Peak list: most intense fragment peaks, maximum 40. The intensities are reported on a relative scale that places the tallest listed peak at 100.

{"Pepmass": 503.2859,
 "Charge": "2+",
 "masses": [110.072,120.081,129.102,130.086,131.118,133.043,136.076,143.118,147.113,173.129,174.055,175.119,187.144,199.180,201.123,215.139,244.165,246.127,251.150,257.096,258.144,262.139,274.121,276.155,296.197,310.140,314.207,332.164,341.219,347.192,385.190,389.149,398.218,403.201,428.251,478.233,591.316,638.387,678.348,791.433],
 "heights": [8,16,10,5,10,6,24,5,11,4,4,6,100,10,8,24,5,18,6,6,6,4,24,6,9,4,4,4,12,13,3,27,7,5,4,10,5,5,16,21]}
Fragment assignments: {"y1-H2O": 129.102, "y1-NH3": 130.086, "y1": 147.113, "int(LS-CO)": 173.129, "a2": 187.144, "int(LS)": 201.123, "b2": 215.139, "y2-H2O": 258.144, "y2": 276.155, "int(LLS-H2O)": 296.197, "int(LLS)": 314.207, "int(SLM)": 332.164, "y3": 347.192, "int(SLMA)": 403.201, "y4": 478.233, "y5": 591.316, "y6": 678.348, "y7": 791.433}
First choice: TLLSLMAEK - almost certain, 99%
Modifications: none; Bonds covered: 7 of 8; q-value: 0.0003; Residues the ladder does not order: T1-L2

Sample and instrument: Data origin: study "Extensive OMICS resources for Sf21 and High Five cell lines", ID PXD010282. The study's record names Spodoptera frugiperda and Trichoplusia ni. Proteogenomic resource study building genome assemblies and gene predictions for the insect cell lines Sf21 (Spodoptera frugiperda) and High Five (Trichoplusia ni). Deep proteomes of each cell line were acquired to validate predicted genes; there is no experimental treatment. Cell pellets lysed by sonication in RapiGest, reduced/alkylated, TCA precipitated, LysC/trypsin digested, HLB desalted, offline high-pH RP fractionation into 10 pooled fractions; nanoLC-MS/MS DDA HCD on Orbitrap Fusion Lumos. The digesting enzyme was trypsin. The software merged each recognised isotope cluster into one peak at charge 1.